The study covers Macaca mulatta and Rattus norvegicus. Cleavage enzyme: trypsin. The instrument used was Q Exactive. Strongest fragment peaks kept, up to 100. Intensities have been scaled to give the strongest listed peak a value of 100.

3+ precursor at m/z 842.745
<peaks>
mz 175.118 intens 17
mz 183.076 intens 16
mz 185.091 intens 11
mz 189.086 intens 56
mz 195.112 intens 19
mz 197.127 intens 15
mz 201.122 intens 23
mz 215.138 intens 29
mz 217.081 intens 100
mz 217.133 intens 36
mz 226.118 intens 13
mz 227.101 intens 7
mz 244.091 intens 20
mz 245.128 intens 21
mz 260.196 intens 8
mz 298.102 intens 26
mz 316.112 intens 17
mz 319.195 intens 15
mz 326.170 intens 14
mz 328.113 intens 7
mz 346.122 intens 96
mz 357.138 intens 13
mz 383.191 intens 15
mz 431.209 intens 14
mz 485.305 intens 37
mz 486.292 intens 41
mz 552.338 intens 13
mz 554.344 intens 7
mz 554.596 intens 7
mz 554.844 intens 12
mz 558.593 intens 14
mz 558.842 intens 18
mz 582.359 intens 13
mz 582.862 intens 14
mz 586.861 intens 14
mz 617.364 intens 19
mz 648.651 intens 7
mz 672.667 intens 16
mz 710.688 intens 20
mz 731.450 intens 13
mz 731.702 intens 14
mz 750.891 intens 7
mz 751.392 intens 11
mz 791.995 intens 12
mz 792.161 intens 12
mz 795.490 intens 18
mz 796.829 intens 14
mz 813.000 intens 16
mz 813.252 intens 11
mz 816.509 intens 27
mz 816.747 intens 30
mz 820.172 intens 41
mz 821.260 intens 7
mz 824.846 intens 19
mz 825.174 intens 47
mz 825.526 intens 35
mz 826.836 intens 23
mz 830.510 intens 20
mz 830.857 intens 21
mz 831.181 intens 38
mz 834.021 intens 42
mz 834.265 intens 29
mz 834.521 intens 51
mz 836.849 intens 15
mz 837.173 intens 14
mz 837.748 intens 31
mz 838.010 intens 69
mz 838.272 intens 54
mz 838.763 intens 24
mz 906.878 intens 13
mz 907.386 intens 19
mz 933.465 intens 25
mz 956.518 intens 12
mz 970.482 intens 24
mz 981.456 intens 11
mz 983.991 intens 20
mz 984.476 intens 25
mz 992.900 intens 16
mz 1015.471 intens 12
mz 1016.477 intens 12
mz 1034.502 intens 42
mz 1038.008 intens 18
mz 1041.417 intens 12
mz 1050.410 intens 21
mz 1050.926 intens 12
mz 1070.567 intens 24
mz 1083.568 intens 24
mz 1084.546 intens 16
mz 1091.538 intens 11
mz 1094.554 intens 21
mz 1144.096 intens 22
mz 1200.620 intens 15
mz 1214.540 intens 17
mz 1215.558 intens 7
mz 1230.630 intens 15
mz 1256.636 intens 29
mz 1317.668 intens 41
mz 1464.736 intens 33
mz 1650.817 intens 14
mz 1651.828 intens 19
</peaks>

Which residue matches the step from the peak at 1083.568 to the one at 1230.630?
Measured gap 147.062 versus residue mass 147.068: a match to phenylalanine (F).

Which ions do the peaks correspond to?
189.086: a2, 217.081: b2, 328.113: b3-H2O, 346.122: b3, 485.305: y4-H2O, 486.292: y4-NH3, 617.364: y5, 933.465: y16 2+, 970.482: y8, 983.991: y17 2+, 1034.502: y18 2+, 1083.568: y9, 1230.630: y10, 1317.668: y11, 1464.736: y12, 1650.817: y13, 1651.828: y13 isotope

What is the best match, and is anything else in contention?
SEEITTGSAWFSFLESHNKLDK (99%)

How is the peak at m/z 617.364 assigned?
The signal at m/z 617.364 is annotated y5: the last 5 residues (NKLDK), charge 1+.

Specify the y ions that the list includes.
y5, y8, y9, y10, y11, y12, y13, y16, y17 and y18.

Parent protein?
Astrocytic phosphoprotein PEA-15 (Pea15, Q5U318, Rattus norvegicus), residues 36 to 57 (shared; other genes: 1).